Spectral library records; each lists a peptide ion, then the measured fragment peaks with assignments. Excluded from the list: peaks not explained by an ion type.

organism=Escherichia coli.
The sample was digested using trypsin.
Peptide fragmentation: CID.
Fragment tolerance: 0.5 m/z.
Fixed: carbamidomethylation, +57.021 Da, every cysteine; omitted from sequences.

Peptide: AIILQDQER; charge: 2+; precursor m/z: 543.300
175.14 87 y1
185.13 172 b2
298.18 432 b3
304.15 90 y2
383.27 129 a4
411.26 383 b4
412.37 104 b4 isotope
432.19 111 y3
451.35 999 y7++
534.74 425 precursor-H2O++
547.19 165 y4
548.16 77 y4 isotope
654.39 54 b6
675.27 827 y5
676.30 210 y5 isotope
788.41 984 y6
789.40 286 y6 isotope
901.48 533 y7
902.48 237 y7 isotope
911.48 78 b8
Match confidence: 99%

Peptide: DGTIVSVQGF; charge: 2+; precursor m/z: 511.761
223.17 52 y2
351.14 122 y3
352.23 21 y3 isotope
369.20 33 b4-H2O
387.20 52 b4
450.25 139 y4
451.18 31 y4 isotope
458.29 21 a5
468.21 57 b5-H2O
469.21 18 b5-H2O isotope
486.23 992 b5
487.19 201 b5 isotope
502.61 93 precursor-H2O++
537.27 999 y5
538.22 252 y5 isotope
555.25 22 b6-H2O
573.21 120 b6
574.24 34 b6 isotope
636.33 107 y6
637.26 32 y6 isotope
654.34 65 b7-H2O
655.31 22 b7-H2O isotope
672.30 80 b7
673.34 25 b7 isotope
800.36 100 b8
801.37 39 b8 isotope
Match confidence: 99%

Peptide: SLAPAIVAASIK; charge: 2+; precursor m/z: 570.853
173.10 110 a2
201.10 198 b2
272.16 288 b3
347.21 68 y3
418.31 60 y4
435.50 794 y9++
440.20 40 b5
470.91 668 y10++
535.22 54 b6-H2O
553.22 289 b6
554.20 83 b6 isotope
561.64 193 precursor-H2O++
588.31 108 y6
589.37 41 y6 isotope
652.35 63 b7
701.41 47 y7
723.42 59 b8
772.50 31 y8
794.44 67 b9
795.44 29 b9 isotope
869.52 999 y9
870.51 418 y9 isotope
940.55 378 y10
941.55 198 y10 isotope
976.49 29 b11-H2O
Match confidence: 99%